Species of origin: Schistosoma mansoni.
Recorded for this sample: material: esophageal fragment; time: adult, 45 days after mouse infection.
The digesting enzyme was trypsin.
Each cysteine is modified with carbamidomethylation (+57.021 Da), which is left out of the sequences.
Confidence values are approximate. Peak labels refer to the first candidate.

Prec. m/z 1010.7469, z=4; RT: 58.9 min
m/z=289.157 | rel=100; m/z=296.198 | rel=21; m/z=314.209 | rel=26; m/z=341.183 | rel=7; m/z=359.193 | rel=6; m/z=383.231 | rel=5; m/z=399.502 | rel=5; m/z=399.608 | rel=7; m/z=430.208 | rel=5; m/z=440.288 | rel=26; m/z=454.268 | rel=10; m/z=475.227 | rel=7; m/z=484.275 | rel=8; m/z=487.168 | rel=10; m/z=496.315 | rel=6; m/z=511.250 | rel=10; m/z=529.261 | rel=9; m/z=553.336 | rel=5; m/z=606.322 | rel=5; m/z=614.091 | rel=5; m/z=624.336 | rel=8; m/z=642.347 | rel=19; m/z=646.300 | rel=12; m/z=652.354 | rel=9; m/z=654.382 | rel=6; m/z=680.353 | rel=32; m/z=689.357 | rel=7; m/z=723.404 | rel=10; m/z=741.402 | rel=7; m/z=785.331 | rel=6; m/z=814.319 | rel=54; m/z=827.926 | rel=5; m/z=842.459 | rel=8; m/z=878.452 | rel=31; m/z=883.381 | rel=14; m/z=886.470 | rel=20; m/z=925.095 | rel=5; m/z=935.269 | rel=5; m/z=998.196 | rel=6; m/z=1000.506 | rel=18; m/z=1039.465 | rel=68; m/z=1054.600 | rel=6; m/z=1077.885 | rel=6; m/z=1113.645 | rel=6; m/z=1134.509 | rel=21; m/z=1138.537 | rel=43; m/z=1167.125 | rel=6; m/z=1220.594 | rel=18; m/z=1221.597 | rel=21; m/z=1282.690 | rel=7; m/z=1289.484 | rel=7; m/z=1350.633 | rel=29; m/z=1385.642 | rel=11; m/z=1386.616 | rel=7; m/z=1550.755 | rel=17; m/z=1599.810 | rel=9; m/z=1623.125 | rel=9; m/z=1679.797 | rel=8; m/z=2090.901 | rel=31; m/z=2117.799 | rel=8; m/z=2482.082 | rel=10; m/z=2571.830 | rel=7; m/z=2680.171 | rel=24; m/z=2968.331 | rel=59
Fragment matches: y3 289.157, y7 814.319, y11 1289.484, y18 2090.901, y24^2 1385.642, y26 2968.331, b3 314.209, b24^3 842.459, b3-H2O 296.198, b4-H2O 383.231, b5-H2O 484.275, b7-H2O 642.347, b8-H2O 741.402, b11-H2O 1054.600, int TGTV 359.193, int PGFQ 430.208, int PGFQIH 680.353
Interpretation: IVTSTGTVTIVPTPGFQIHPPRPQPECISDYCSN[Deamidated]GGR (60%) or something else (40%)
Observed mass: 4038.958 Da